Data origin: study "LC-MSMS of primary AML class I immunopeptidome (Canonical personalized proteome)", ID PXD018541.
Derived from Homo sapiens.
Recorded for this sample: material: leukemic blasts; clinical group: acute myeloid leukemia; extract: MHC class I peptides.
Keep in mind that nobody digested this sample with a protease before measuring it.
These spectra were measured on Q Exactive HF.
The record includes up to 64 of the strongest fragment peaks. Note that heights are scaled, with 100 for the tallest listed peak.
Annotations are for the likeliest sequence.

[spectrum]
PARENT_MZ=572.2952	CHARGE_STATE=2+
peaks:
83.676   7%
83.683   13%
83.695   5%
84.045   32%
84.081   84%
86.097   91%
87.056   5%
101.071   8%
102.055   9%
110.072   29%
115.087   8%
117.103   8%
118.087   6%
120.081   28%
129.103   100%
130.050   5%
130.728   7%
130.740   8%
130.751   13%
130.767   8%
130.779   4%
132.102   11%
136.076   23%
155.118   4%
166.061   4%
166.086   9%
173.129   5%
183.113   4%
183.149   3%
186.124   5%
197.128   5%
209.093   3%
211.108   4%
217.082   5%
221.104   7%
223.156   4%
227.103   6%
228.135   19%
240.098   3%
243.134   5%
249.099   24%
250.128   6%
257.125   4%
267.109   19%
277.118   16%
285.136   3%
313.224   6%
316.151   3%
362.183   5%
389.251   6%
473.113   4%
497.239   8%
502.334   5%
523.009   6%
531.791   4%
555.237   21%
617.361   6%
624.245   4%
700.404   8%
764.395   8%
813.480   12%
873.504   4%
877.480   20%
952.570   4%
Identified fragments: [(132.102, "y1 +L"), (389.251, "y3 +TR"), (502.334, "y4 +L"), (617.361, "y5 +D"), (764.395, "y6 +M[Oxidation]"), (877.480, "y7 +I"), (267.109, "b2 +EH"), (813.480, "y7-CH4SO"), (249.099, "b2-H2O"), (362.183, "b3-H2O"), (624.245, "b5-H2O"), (102.055, "a1"), (84.045, "E-H2O immonium"), (86.097, "L/I immonium"), (110.072, "H immonium")]
Candidate peptides:
* EHIM[Oxidation]DLTRL (near certain)
Molecular formula: C48H82N14O16S
Mass error: +0.4 ppm
Matched intensity: 34%
Source protein: Cytoplasmic dynein 1 heavy chain 1 (DYNC1H1, Q14204)
Residues: 2444-2452
Measured neutral mass: 1142.576 Da